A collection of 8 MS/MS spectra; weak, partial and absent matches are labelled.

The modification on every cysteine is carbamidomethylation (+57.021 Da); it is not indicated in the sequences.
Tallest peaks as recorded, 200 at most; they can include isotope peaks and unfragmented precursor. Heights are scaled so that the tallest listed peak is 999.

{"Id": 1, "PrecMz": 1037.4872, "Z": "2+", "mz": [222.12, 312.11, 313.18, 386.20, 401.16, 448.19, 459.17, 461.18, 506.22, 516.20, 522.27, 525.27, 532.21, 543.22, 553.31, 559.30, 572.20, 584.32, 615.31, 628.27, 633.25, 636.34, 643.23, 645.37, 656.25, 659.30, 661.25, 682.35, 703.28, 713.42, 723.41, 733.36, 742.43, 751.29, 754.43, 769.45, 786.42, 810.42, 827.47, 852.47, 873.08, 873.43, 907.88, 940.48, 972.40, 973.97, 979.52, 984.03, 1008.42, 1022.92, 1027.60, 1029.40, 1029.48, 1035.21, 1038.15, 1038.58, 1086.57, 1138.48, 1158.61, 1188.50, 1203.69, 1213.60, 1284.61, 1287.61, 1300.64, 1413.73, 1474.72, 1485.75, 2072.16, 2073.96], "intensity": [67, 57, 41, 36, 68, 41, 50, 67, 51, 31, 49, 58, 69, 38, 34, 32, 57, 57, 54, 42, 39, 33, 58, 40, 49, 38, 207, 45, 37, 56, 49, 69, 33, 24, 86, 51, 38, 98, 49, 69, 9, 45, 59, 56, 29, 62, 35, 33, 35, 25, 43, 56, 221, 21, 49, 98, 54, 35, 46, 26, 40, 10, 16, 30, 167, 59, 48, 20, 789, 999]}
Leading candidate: EEAEMAISQFQQEIQHR, probability 90%
Modifications: none
Molecular formula: C87H136N26O31S
Intensity explained: 35%
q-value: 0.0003
Protein: Cilia- and flagella-associated protein 58 (Cfap58, B2RW38)
Marked peaks:
* 312.11 = b3-H2O+
* 459.17 = b4+
* 572.20 = b5-H2O+
* 633.25 = a6+
* 643.23 = b6-H2O+
* 661.25 = b6+
* 682.35 = y5+
* 810.42 = y6+
* 972.40 = b9-NH3+
* 1213.60 = y9+
* 1300.64 = y10+
* 1413.73 = y11+
* 2073.96 = p+

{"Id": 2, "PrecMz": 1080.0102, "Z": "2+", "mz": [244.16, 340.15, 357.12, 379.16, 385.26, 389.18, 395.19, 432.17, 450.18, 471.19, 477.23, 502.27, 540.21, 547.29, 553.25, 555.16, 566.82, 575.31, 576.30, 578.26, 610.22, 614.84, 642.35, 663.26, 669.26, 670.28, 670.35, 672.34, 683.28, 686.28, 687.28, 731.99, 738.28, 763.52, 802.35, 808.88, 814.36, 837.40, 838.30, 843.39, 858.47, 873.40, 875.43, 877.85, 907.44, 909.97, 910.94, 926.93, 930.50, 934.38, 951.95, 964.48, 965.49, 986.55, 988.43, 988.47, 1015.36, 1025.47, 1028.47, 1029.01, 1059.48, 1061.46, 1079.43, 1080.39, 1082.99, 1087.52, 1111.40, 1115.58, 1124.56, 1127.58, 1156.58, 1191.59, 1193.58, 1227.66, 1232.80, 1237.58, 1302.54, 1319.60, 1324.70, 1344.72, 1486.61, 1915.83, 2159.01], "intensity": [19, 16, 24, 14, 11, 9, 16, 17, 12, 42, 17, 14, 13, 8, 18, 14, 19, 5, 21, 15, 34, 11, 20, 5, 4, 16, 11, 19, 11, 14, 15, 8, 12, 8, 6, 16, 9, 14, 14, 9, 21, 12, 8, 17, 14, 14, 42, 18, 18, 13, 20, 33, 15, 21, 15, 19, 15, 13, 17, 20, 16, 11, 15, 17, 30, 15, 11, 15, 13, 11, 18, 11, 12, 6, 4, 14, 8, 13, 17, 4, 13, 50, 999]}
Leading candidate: [Gln->pyro-Glu]-QDIMSQMDLQGASEKEPLR, probability 90%
Modifications: cyclisation to pyroglutamate on the N-terminus
Molecular formula: C89H147N25O33S2
Intensity explained: 51%
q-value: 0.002
Protein: Outer dynein arm-docking complex subunit 4 (Odad4, Q9D4B2)
Marked peaks:
* 340.15 = b3+
* 385.26 = y3+
* 471.19 = b4+
* 540.21 = b5-H2O+
* 669.26 = b6-NH3+
* 686.28 = b6+
* 814.36 = b15-H2O++
* 858.47 = y7+
* 1227.66 = y11+
* 1324.70 = y12-H2O+
* 2159.01 = p+

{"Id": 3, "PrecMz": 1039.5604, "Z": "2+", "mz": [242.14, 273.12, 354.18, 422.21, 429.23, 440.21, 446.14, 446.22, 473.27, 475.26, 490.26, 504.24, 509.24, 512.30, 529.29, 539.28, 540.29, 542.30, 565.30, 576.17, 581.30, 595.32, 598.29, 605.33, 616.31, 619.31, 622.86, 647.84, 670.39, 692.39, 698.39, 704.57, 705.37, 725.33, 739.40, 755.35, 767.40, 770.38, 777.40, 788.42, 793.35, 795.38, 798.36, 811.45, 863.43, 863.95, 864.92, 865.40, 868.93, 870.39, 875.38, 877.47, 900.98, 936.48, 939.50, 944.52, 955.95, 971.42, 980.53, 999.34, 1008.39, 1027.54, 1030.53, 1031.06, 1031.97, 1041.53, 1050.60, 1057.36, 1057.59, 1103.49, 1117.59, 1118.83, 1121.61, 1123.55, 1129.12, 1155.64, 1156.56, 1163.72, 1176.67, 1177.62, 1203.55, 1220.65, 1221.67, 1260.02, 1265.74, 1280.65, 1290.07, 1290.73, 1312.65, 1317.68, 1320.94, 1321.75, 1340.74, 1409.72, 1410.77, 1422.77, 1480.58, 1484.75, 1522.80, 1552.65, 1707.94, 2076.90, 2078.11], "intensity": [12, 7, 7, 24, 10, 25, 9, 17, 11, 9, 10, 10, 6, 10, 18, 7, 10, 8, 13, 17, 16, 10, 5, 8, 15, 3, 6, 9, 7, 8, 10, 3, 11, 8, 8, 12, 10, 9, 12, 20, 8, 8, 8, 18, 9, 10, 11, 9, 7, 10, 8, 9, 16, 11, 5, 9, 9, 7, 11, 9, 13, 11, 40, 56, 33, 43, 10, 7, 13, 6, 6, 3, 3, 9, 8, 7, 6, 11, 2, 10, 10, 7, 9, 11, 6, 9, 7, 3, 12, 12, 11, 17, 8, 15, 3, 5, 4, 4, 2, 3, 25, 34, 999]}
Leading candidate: ELQSVLSTYLRPLQTSDK, probability 60%
Marked peaks:
* 440.21 = b4-H2O+
* 539.28 = b5-H2O+
* 670.39 = b6+
* 739.40 = b7-H2O+
* 788.42 = y7+
* 944.52 = y8+
* 1031.06 = p-NH3++
* 1057.59 = y9+
* 1117.59 = b10-NH3+
* 1220.65 = y10+
* 1707.94 = y15+
* 2078.11 = p+

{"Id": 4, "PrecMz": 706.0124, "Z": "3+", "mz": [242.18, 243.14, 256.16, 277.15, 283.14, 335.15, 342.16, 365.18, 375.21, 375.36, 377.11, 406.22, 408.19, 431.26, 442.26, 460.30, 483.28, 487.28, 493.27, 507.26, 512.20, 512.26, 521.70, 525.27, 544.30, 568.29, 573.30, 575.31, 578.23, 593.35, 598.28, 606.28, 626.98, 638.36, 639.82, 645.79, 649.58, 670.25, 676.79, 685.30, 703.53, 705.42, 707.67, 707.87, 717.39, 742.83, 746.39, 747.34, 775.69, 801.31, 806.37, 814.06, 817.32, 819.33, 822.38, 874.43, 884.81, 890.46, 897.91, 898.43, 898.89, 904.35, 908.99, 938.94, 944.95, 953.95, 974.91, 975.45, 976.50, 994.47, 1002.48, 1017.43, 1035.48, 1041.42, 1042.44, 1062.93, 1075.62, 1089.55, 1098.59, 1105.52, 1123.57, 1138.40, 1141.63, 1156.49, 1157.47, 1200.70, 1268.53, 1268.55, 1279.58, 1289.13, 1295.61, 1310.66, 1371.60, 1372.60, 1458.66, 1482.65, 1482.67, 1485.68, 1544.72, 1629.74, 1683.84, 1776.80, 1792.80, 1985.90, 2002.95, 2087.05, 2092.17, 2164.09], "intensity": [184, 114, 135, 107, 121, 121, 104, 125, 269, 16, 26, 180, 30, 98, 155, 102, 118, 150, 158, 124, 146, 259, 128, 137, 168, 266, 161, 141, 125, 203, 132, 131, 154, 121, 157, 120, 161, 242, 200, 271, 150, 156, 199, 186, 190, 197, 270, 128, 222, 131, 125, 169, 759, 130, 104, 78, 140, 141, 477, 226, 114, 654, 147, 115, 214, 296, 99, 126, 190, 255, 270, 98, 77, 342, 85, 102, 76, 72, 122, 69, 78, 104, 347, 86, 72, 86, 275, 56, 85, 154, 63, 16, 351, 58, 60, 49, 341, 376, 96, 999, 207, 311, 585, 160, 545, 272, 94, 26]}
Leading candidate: IPLYFLTLNHSFGYDCR, probability 99%
Modifications: only the fixed ones
Molecular formula: C99H142N24O26S
Intensity explained: 33%
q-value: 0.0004
Protein: Cilia- and flagella-associated protein 44 (Cfap44, E9Q5M6)
Marked peaks:
* 335.15 = y2+
* 442.26 = internal LTLN
* 487.28 = b4+
* 512.20 = y8-H2O++
* 525.27 = internal YFLT
* 578.23 = y9++
* 670.25 = y5+
* 676.79 = y11-NH3++
* 685.30 = y11++
* 806.37 = y13-H2O++
* 817.32 = y6+
* 904.35 = y7+
* 944.95 = y15-NH3++
* 1041.42 = y8+
* 1075.62 = b9+
* 1268.55 = y10+
* 1482.67 = y12+
* 1629.74 = y13+
* 1792.80 = y14+
* 1985.90 = y16-NH3+
* 2002.95 = y16+

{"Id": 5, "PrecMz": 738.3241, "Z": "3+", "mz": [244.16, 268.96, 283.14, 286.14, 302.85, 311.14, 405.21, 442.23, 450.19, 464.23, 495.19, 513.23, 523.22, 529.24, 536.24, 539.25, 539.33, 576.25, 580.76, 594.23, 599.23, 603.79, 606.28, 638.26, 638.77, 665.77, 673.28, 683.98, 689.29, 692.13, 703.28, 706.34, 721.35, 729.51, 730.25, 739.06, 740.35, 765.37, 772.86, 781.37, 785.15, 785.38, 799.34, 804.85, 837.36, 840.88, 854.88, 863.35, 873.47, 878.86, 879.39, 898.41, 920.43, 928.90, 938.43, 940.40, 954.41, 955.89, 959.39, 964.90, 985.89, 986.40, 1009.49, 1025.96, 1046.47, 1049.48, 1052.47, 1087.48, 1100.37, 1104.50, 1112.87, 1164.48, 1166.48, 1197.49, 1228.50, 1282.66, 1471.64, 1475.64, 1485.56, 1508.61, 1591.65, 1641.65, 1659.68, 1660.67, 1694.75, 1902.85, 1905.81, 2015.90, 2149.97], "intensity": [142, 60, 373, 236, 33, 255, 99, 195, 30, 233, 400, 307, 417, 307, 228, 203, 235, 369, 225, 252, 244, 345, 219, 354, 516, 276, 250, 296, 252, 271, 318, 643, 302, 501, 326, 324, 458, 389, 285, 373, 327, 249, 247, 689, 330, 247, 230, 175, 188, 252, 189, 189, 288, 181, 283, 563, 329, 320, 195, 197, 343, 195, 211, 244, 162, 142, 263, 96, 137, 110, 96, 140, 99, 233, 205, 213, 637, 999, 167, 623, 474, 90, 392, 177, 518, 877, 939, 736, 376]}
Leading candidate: YFFFHHSHGDTMTVM[Oxidation]DPK, probability 90%
Modifications: oxidation on M15
Molecular formula: C101H137N25O28S2
Intensity explained: 21%
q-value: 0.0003
Protein: Carboxypeptidase Q (Cpq, Q9WVJ3)
Marked peaks:
* 283.14 = a2+
* 311.14 = b2+
* 442.23 = y4-CH4SO+
* 580.76 = b9++
* 638.26 = b10++
* 706.34 = y6+
* 804.85 = b13++
* 879.39 = b6+
* 920.43 = y8-H2O+
* 938.43 = y8+
* 1046.47 = y10-CH4SO+
* 1471.64 = y13+
* 1591.65 = y14-NH3+
* 1902.85 = y16+

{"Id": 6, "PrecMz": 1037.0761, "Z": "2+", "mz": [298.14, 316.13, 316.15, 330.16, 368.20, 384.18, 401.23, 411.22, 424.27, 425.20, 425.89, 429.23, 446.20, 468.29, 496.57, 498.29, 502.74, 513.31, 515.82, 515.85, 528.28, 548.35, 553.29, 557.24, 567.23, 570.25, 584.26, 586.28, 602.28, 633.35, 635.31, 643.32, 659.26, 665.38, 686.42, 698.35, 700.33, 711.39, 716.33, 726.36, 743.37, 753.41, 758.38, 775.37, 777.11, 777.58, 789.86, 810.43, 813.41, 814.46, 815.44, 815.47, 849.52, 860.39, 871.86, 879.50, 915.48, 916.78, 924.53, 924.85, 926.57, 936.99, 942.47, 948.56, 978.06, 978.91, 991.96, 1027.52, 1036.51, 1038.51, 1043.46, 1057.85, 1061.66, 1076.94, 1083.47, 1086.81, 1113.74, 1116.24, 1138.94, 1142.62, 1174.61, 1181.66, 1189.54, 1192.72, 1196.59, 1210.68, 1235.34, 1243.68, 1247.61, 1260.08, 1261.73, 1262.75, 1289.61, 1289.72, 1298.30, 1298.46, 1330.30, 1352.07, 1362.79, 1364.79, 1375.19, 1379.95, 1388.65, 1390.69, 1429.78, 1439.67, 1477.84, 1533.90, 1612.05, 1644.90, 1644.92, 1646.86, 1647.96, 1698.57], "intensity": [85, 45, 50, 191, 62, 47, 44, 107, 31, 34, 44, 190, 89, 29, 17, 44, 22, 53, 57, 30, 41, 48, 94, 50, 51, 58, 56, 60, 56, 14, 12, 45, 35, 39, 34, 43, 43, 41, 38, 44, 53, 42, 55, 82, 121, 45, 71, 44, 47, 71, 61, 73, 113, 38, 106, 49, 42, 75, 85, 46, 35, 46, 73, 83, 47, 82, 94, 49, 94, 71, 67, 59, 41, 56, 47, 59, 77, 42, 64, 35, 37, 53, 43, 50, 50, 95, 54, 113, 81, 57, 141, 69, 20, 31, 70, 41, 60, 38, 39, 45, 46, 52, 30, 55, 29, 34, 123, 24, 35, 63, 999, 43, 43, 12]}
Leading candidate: VSEIPANTAELVALIEYLK, probability 90%
Modifications: none
Molecular formula: C95H157N21O30
Intensity explained: 31%
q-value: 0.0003
Protein: Dynein axonemal heavy chain 3 (Dnah3, Q8BW94)
Marked peaks:
* 298.14 = b3-H2O+
* 316.15 = b3+
* 330.16 = internal SEI
* 401.23 = a4+
* 411.22 = b4-H2O+
* 429.23 = b4+
* 584.26 = internal PANTAE
* 665.38 = y5+
* 814.46 = y15-NH3++
* 849.52 = y7+
* 879.50 = y16++
* 948.56 = y8+
* 1061.66 = y9+
* 1261.73 = y11+
* 1362.79 = y12+
* 1644.92 = y15+

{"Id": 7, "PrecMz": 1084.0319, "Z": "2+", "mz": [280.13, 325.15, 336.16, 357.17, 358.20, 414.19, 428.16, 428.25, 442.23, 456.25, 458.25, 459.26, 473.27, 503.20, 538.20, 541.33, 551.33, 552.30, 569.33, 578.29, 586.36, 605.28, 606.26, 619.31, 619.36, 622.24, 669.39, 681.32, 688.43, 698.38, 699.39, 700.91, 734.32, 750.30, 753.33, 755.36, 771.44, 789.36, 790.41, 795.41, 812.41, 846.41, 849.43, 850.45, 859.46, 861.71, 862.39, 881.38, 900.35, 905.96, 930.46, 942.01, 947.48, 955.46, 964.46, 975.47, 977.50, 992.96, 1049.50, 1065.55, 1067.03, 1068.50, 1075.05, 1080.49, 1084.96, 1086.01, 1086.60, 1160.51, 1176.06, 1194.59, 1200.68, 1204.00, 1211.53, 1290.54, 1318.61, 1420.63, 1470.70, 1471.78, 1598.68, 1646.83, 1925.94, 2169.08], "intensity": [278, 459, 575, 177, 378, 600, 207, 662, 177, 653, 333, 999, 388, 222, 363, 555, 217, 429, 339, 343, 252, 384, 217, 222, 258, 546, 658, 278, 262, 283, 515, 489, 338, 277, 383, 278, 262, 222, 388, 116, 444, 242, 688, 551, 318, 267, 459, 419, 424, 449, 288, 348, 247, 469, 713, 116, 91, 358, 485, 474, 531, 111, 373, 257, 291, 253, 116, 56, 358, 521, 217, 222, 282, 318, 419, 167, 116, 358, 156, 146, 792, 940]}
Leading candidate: IENVLQDYLDDYNLTNPK, probability 99%
Modifications: none
Molecular formula: C96H147N23O34
Intensity explained: 21%
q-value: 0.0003
Protein: Dynein, axonemal, heavy chain 6 (Dnah6, E9Q0B6)
Marked peaks:
* 357.17 = b3+
* 428.25 = a4+
* 442.23 = y4-NH3+
* 456.25 = b4+
* 459.26 = y4+
* 551.33 = b5-H2O+
* 552.30 = b5-NH3+
* 569.33 = b5+
* 812.41 = b7+
* 905.96 = y15++
* 947.48 = a8+
* 964.46 = y8+
* 975.47 = b8+
* 1318.61 = b11+
* 1470.70 = y12+

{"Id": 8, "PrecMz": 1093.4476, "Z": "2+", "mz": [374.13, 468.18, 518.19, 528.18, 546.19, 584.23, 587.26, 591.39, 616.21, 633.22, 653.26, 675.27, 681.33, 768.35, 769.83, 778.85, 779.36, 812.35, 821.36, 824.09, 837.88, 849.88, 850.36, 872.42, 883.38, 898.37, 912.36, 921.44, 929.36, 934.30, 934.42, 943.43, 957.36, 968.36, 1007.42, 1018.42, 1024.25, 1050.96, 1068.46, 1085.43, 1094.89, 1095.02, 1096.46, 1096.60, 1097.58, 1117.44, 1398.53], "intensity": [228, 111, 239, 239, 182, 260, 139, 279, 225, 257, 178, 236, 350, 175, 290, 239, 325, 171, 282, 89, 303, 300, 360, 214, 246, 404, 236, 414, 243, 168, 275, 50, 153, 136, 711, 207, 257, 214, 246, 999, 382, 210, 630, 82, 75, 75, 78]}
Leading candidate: [Acetyl]-MEANGSPGTSGSANDSQHDPGK, probability 90%
Modifications: acetylation on the N-terminus
Molecular formula: C85H132N28O38S
Intensity explained: 24%
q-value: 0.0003
Marked peaks:
* 374.13 = b3+
* 468.18 = internal DSQH
* 528.18 = b5-NH3+
* 681.33 = y6+
* 768.35 = y7+
* 812.35 = y17-H2O++
* 821.36 = y17++
* 849.88 = y18++
* 883.38 = y8+
* 898.37 = y19-NH3++
* 957.36 = b10-NH3+
* 1068.46 = y10+

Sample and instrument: The sample under study is from Mus musculus. Peptides were generated by digestion with trypsin. The mass spectrometer was timsTOF Pro. Fragment peaks have been charge-reduced to 1+ wherever their charge could be determined.